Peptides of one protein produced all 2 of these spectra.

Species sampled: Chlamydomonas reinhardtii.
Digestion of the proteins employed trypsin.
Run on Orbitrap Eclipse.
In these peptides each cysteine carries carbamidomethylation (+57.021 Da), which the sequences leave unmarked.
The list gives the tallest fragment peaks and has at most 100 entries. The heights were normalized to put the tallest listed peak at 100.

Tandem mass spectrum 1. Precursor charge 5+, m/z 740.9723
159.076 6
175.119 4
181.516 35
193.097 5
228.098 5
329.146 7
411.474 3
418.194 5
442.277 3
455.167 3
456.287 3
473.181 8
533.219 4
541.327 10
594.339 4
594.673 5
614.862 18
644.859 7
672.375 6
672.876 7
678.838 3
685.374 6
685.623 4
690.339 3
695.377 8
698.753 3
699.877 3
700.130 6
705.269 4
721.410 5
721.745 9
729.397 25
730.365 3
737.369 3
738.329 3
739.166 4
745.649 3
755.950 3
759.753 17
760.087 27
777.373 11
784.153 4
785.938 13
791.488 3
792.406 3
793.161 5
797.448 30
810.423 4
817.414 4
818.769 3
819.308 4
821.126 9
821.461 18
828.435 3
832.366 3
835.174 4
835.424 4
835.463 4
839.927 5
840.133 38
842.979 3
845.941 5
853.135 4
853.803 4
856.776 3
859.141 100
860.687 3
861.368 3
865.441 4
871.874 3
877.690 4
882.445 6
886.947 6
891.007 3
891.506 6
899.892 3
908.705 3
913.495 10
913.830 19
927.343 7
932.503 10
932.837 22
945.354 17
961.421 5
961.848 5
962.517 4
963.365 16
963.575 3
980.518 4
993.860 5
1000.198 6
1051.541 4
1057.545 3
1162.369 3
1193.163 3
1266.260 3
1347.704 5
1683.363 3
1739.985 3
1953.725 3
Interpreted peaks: 175.119 = y_1 +R, 442.277 = y_4 +PAV, 541.327 = y_10^2, 614.862 = y_11^2 +F, 672.375 = y_12^2 +D, 729.397 = y_13^2 +N, 785.938 = y_14^2 +L, 891.007 = y_16^2 +PL, 594.339 = y_16^3, 721.410 = y_19^3 +RPQ, 759.753 = y_20^3 +D, 797.448 = y_21^3 +I, 821.126 = y_22^3 +A, 840.133 = y_23^3 +G, 859.141 = y_24^3 +G, 913.495 = y_25^3 +Y, 932.503 = y_26^3 +G, 980.518 = y_28^3 +GS, 159.076 = b_2 +AS, 418.194 = b_5 +STA, 533.219 = b_6 +D, 705.269 = b_8 +GD, 819.308 = b_10 +GG, 963.365 = b_12 +SG, 791.488 = y_7-NH3, 963.575 = y_9-NH3, 228.098 = b_3-H2O, 329.146 = b_4-H2O, 945.354 = b_12-H2O, 737.369 = p-H2O^5, 594.673 = y_16^3 iso1, 672.876 = y_12^2 iso1, 721.745 = y_19^3 iso1, 760.087 = y_20^3 iso1, 821.461 = y_22^3 iso1, 891.506 = y_16^2 iso1, 913.830 = y_25^3 iso1, 932.837 = y_26^3 iso1
Putative peptide: ASSTADGDGGSGYGGAIDRPQPLLNDFTATPLRPAVR - 99%

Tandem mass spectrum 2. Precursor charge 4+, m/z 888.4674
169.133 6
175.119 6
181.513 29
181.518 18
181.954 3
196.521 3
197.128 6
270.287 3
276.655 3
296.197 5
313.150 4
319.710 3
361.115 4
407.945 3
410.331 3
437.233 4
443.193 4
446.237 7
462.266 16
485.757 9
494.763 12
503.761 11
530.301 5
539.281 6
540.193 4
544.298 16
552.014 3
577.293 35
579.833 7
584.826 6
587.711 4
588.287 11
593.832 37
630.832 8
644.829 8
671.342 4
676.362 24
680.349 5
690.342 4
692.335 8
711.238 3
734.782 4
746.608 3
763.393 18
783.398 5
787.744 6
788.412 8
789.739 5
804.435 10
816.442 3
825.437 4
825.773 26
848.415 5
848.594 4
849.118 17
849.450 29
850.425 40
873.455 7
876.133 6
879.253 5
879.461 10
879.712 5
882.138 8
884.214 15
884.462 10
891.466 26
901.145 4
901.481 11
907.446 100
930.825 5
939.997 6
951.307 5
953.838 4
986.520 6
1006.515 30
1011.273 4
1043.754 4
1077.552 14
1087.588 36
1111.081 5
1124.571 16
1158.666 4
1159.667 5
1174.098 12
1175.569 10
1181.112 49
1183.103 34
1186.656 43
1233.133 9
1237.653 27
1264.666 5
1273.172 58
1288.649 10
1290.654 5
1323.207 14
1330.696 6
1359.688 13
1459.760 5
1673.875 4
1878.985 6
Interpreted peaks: 175.119 = y_1 +R, 462.266 = y_4 +STV, 577.293 = y_5 +D, 676.362 = y_6 +V, 763.393 = y_7 +S, 850.425 = y_8 +S, 907.446 = y_9 +G, 1006.515 = y_10 +V, 503.761 = y_10^2, 1077.552 = y_11 +A, 539.281 = y_11^2, 1673.875 = y_17, 680.349 = y_20^3 +DLH, 1183.103 = y_23^2 +PTQ, 1330.696 = y_26^2 +PVV, 804.435 = b_8, 891.466 = b_9 +S, 446.237 = b_9^2, 494.763 = b_10^2 +P, 1087.588 = b_11 +V, 544.298 = b_11^2, 1186.656 = b_12 +V, 593.832 = b_12^2, 1124.571 = b_22^2, 1181.112 = b_23^2 +L, 787.744 = b_23^3, 1237.653 = b_24^2 +L, 825.437 = b_24^3, 1273.172 = b_25^2 +A, 849.118 = b_25^3, 882.138 = b_26^3 +V, 901.145 = b_27^3 +G, 1174.098 = y_23-H2O^2, 873.455 = b_9-H2O, 437.233 = b_9-H2O^2, 485.757 = b_10-H2O^2, 584.826 = b_12-H2O^2, 1264.666 = b_25-NH3^2, 1158.666 = a_12, 884.214 = p-NH3^4, 169.133 = int(PV-CO), 197.128 = int(PV), 296.197 = int(PVV), 692.335 = int(PTQDLH), 849.450 = b_25^3 iso1, 884.462 = p-NH3^4 iso1, 901.481 = b_27^3 iso1, 1159.667 = a_12 iso1
Putative peptide: RVGTLGGYSPVVPTQDLHPSGELLAVGSSVDSTVR - 99%

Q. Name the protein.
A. Uncharacterized protein (CHLRE_06g305251v5, A0A2K3DR91).